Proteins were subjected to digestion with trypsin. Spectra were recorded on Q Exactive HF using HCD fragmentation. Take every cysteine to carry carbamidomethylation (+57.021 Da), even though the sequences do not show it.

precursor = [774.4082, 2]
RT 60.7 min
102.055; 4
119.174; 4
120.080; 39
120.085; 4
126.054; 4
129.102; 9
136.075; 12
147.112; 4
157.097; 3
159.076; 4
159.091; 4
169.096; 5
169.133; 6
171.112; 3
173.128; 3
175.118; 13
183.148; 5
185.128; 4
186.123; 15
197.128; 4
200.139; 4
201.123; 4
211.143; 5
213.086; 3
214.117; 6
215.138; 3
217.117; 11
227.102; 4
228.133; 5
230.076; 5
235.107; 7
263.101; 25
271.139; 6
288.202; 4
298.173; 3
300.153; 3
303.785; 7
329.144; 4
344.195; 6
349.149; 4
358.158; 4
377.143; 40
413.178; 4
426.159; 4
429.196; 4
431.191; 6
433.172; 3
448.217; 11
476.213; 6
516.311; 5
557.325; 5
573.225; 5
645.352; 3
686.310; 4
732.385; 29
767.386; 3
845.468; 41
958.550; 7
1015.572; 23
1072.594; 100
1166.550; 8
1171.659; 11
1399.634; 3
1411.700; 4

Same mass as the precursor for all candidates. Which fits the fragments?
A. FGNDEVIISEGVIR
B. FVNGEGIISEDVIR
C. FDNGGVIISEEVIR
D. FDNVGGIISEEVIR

D
Matches among the b and y ions: 2 for A, 2 for B, 10 for C and 13 for D.

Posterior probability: 99%
Peak annotations: imm. E 102.06, imm. F 120.08, int VG-CO 129.10, int VG 157.10, int GI 171.11, int IS-CO 173.13, y1 175.12, int NV-CO 186.12, int IS 201.12, int NV 214.12, int GGI 228.13, int DN 230.08, a2 235.11, b2 263.10, int NVG 271.14, y2 288.20, int DNV 329.14, a3 349.15, int EEV 358.16, b3 377.14, a4 448.22, b4 476.21, y4 516.31, b6-NH3 573.23, y5 645.35, b7-NH3 686.31, y6 732.39, y7 845.47, y8 958.55, y9 1015.57, y10 1072.59, y11 1171.66